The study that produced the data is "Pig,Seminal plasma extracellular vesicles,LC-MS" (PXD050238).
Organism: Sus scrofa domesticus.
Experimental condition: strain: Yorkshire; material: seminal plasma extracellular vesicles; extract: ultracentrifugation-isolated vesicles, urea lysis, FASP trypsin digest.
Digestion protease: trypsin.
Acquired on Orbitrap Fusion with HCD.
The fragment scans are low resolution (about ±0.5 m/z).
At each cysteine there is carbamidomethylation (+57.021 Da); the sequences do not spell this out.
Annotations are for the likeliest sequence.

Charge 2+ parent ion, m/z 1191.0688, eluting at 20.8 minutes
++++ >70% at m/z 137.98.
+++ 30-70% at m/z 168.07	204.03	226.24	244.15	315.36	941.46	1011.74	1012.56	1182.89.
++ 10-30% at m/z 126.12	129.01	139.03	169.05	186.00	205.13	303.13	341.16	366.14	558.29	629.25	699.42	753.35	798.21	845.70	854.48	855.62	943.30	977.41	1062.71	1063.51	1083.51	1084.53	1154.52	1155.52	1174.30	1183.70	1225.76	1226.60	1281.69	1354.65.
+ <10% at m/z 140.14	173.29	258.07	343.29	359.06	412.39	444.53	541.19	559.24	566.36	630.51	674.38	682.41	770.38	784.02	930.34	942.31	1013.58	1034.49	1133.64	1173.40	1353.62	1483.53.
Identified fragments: 244.15: y2 +PK, 315.36: y3 +A, 558.29: y6 +GGE, 629.25: y7 +A, 854.48: y10 +GPA, 941.46: y11 +S, 1012.56: y12 +A, 1083.51: y13 +A, 1154.52: y14 +A, 1225.76: y15 +A, 1354.65: y16 +E, 1062.71: y23^2, 258.07: b2 +QE, 359.06: b3 +T, 699.42: b6 +PKD, 770.38: b7 +A, 129.01: y1-H2O, 226.24: y2-H2O, 541.19: y6-NH3, 341.16: b3-H2O, 566.36: b5-H2O, 753.35: b7-NH3, 784.02: b16-H2O^2, 682.41: y8-H2O or b6-NH3, 1182.89: precursor-NH3^2, 559.24: y6 13C, 942.31: y11 13C, 1013.58: y12 13C, 1084.53: y13 13C, 1155.52: y14 13C, 1226.60: y15 13C
Candidate peptides:
1) QETPKDAEQEAAAASGPAAGGEAPK (99%)
Elemental formula: C98H157N29O40
Calculated monoisotopic mass: 2380.1143 Da
Precursor error: +3.7 ppm
Cleavages seen: 15 of 24
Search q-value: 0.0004
Protein: Brain abundant membrane attached signal protein 1 (BASP1, A0A8D0PSH7)
Location: 101-125
Protein's organism: Sus scrofa
Stretches of unproven order: Q1-E2, P4-D6, E8-Q9, G16-A18, G20-E22, P24-K25